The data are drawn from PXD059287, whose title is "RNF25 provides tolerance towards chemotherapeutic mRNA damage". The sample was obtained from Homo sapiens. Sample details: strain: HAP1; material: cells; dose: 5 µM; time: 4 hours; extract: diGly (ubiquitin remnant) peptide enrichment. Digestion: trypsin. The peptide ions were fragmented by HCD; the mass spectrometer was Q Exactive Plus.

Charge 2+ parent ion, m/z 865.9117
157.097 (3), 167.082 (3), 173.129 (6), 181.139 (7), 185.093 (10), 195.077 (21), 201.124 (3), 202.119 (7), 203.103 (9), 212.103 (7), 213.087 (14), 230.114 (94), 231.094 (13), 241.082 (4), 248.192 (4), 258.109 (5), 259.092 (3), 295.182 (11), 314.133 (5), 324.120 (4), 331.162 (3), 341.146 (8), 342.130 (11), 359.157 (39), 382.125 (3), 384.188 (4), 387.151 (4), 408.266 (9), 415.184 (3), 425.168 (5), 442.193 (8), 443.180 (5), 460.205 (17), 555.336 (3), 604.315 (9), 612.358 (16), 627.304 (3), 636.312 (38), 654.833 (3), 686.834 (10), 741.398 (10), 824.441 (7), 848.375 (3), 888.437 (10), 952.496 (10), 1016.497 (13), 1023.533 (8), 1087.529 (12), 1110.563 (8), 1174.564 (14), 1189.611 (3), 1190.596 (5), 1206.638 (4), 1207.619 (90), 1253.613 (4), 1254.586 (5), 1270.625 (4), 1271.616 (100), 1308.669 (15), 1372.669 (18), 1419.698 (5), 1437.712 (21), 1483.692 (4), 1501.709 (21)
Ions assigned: PS-CO internal (157.097), PS-H2O internal (167.082), y1 (181.139), PS internal (185.093), a2 (202.119), b2-H2O (212.103), b2-NH3 (213.087), b2 (230.114), QE internal (258.109), y2 (295.182), a3 (331.162), b3-H2O (341.146), b3-NH3 (342.130), b3 (359.157), PSAQ internal (384.188), y3 (408.266), ETPS internal (415.184), b4-H2O (442.193), b4-NH3 (443.180), b4 (460.205), y4 (555.336), y11-CH4SO(2+) (604.315), y5 (612.358), y11-H2O(2+) (627.304), y11(2+) (636.312), y12-CH4SO(2+) (654.833), y12(2+) (686.834), y6 (741.398), y7-CH4SO (824.441), y7 (888.437), y8-CH4SO (952.496), y8 (1016.497), y9-CH4SO (1023.533), y9 (1087.529), y10-CH4SO (1110.563), y10 (1174.564), y11-CH4SO (1207.619), y11-H2O (1253.613), y11-NH3 (1254.586), y11 (1271.616), y12-CH4SO (1308.669), y12 (1372.669), y13-CH4SO (1437.712), y13-H2O (1483.692), y13 (1501.709)
Best match: TQETPSAQM[+15.9949]EGFLNR[+6.0201] (confidence 0.99)
Calculated monoisotopic mass: 1729.8037 Da; Intensity explained: 87%; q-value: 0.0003; Protein match: Spectrin beta chain, non-erythrocytic 1 (SPTBN1, Q01082); Organism: Homo sapiens; Measured neutral mass: 1729.809 Da; Order taken from the database: T1-Q2